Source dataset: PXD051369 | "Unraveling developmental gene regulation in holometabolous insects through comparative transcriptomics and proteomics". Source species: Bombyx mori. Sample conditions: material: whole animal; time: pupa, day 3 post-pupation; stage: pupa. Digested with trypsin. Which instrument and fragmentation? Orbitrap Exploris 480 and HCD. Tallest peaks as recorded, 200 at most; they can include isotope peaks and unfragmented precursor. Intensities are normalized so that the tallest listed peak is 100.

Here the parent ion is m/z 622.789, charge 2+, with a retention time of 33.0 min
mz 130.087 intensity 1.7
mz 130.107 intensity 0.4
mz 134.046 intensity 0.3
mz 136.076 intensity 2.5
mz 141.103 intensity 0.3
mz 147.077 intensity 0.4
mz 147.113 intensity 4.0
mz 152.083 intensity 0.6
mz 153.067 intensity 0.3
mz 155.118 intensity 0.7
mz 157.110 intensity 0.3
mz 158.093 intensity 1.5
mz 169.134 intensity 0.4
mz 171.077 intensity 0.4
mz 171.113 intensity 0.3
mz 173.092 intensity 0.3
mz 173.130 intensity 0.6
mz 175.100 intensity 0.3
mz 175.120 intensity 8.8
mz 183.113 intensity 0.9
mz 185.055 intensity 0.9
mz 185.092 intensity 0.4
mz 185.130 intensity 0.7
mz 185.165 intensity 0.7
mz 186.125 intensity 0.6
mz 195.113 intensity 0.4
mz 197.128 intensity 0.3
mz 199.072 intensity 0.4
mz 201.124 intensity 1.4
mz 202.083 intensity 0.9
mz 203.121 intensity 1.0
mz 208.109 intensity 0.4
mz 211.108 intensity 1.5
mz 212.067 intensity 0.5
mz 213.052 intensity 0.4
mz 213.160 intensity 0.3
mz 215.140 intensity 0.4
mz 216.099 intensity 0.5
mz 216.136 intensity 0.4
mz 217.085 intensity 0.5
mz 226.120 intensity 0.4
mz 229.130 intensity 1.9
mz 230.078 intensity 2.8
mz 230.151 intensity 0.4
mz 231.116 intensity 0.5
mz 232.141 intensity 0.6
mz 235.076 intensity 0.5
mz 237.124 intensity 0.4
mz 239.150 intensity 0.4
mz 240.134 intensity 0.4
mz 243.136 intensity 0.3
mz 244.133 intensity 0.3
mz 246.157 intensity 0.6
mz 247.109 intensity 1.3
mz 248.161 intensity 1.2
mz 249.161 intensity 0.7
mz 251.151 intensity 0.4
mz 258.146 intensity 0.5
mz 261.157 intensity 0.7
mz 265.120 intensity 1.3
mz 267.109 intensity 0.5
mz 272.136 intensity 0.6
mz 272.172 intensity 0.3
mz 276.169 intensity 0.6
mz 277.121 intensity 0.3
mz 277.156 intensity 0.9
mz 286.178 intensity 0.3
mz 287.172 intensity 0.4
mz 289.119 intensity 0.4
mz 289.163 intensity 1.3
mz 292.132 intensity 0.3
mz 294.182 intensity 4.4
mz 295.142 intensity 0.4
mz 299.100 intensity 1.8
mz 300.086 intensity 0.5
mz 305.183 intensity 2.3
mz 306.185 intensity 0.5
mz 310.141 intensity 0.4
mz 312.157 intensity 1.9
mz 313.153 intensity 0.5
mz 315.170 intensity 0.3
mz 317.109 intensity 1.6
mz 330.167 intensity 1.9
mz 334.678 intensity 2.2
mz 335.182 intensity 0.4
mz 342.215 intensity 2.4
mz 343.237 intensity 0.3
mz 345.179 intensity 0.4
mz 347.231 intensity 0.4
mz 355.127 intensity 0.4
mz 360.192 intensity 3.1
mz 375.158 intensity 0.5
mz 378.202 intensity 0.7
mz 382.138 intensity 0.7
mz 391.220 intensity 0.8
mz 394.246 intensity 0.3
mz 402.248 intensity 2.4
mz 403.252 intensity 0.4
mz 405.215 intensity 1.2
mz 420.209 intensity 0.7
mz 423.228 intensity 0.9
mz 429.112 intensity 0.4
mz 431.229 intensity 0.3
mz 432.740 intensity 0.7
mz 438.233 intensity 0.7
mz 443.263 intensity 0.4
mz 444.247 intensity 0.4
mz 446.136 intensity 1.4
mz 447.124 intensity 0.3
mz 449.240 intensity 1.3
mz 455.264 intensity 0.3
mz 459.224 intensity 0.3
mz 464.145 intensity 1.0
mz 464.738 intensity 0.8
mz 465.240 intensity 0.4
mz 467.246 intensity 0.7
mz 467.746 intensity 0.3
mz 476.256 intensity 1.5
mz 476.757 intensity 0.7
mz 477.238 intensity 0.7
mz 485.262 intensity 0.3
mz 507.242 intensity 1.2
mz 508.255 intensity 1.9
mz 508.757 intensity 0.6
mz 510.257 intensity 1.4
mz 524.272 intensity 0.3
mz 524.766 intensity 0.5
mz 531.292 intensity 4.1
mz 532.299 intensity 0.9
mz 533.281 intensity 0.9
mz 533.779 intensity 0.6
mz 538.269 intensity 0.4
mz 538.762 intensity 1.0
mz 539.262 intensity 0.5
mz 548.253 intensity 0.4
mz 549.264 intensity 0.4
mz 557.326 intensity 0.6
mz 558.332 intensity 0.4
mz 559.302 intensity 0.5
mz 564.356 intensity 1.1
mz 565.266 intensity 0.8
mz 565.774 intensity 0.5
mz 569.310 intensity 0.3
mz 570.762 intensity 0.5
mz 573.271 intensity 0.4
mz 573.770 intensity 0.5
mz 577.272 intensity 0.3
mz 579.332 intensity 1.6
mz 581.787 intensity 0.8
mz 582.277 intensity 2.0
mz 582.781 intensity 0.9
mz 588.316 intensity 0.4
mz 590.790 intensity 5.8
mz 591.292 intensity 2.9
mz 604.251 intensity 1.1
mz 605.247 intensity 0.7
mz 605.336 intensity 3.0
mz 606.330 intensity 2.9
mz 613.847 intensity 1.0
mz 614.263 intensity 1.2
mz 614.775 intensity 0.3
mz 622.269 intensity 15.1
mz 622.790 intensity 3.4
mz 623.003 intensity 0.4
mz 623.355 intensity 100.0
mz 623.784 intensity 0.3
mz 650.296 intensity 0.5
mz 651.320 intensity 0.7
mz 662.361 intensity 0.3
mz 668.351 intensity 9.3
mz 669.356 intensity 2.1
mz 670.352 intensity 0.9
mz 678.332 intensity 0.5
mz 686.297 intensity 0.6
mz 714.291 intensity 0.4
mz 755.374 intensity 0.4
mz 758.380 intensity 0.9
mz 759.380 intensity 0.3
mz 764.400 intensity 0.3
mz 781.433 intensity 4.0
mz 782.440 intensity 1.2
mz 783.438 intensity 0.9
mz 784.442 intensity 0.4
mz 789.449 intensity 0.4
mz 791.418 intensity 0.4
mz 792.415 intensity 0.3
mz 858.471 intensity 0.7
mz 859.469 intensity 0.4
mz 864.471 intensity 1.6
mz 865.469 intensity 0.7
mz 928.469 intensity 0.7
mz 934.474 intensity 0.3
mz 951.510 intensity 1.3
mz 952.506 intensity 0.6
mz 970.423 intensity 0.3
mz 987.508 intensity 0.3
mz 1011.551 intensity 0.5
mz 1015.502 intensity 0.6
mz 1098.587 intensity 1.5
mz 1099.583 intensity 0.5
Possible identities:
#1 DNSM[Oxidation]IHELNR	very high, 99%
Modifications: oxidation on M4
Formula: C49H81N17O19S
Theoretical neutral mass: 1243.5615 Da
Matched intensity: 25%
Bonds covered: 8 of 9
Fragment matches: 175.120 [y1]; 289.163 [y2]; 402.248 [y3]; 531.292 [y4]; 668.351 [y5]; 334.678 [y5^2+]; 781.433 [y6]; 391.220 [y6^2+]; 928.469 [y7]; 464.738 [y7^2+]; 1015.502 [y8]; 508.255 [y8^2+]; 230.078 [b2]; 317.109 [b3]; 464.145 [b4]; 714.291 [b6]; 157.110 [y1-H2O]; 158.093 [y1-NH3]; 272.136 [y2-NH3]; 651.320 [y5-NH3]; 764.400 [y6-NH3]; 864.471 [y7-CH4SO]; 432.740 [y7-CH4SO^2+]; 476.256 [y8-CH4SO^2+]; 212.067 [b2-H2O]; 213.052 [b2-NH3]; 299.100 [b3-H2O]; 300.086 [b3-NH3]; 446.136 [b4-H2O]; 447.124 [b4-NH3]; 202.083 [a2]; 686.297 [a6]; 590.790 [parent-CH4SO^2+]; 622.790 [parent^2+]; 335.182 [y5^2+ isotope]; 403.252 [y3 isotope]; 465.240 [y7^2+ isotope]; 476.757 [y8-CH4SO^2+ isotope]; 508.757 [y8^2+ isotope]; 532.299 [y4 isotope]; 591.292 [parent-CH4SO^2+ isotope]; 669.356 [y5 isotope]; 782.440 [y6 isotope]; 783.438 [y6 2nd isotope]; 784.442 [y6 3rd isotope]; 865.469 [y7-CH4SO isotope]